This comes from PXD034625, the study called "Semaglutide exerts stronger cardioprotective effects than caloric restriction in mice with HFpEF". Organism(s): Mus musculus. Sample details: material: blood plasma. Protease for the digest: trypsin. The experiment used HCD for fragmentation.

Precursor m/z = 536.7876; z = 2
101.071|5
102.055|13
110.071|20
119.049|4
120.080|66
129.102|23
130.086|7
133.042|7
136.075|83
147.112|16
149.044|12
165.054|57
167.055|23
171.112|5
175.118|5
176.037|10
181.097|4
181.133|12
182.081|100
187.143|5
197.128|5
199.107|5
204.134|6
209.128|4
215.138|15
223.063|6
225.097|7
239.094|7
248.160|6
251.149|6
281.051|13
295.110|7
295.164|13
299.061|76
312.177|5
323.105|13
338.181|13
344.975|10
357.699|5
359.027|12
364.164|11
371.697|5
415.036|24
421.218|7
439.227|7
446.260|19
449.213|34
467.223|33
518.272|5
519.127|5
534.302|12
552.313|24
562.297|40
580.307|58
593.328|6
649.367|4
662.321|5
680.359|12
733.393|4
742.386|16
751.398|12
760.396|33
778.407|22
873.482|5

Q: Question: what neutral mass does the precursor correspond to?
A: 1071.561 Da [(m/z − 1.00728) × 2].

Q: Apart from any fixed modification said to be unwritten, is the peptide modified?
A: No modifications to list.

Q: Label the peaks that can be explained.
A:
- 182.081: y1 +Y
- 295.164: y2 +L
- 467.223: b4
- 580.307: b5 +L
- 778.407: b7 +PT
- 449.213: b4-H2O
- 562.297: b5-H2O
- 760.396: b7-H2O
- 873.482: b8-H2O
- 102.055: a1
- 215.138: a2
- 439.227: a4
- 552.313: a5
- 171.112: int PT-CO
- 181.097: int PT-H2O
- 199.107: int PT
- 225.097: int SH
- 251.149: int HL
- 338.181: int LSH
- 110.071: imm H
- 136.075: imm Y

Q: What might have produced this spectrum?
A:
1. ELSHLPTLY 0.98